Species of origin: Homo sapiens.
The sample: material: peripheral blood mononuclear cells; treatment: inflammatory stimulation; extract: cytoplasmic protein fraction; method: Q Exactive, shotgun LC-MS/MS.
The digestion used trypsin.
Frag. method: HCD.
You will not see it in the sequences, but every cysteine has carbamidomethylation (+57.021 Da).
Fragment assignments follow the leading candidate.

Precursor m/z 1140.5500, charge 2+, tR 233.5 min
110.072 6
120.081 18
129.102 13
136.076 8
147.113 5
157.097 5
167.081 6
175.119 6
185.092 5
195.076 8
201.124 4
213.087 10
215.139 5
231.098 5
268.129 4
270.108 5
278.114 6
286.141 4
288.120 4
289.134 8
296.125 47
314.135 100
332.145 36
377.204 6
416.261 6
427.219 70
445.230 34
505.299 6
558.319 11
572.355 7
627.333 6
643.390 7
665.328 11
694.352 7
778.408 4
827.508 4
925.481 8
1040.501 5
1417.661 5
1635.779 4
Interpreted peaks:
m/z 147.113: y1 +K
m/z 377.204: y3 +TE
m/z 505.299: y4 +K
m/z 665.328: y5 +C
m/z 778.408: y6 +L
m/z 925.481: y7 +F
m/z 1040.501: y8 +D
m/z 1417.661: y11 +YDV
m/z 1635.779: y13 +AF
m/z 231.098: b2 +(ac)-ST
m/z 332.145: b3 +T
m/z 445.230: b4 +L
m/z 558.319: b5 +L
m/z 129.102: y1-18
m/z 213.087: b2-18
m/z 314.135: b3-18
m/z 427.219: b4-18
m/z 627.333: b6-18
m/z 201.124: int. LS
m/z 215.139: int. TL
m/z 289.134: int. CK
m/z 120.081: immonium F
m/z 136.076: immonium Y
Shortlist: {"(ac)-STTLLSAFYDVDFLCKTEK": 0.90}
PTMs: acetylation on the N-terminus
Elemental formula: C103H158N22O34S
Theoretical neutral mass: 2279.1032 Da
Cleavages seen: 13 of 18
Species: Homo sapiens
Observed mass: 2279.085 Da
Stretches of unproven order: S1-T2, A7-F8, Y9-V11, T17-E18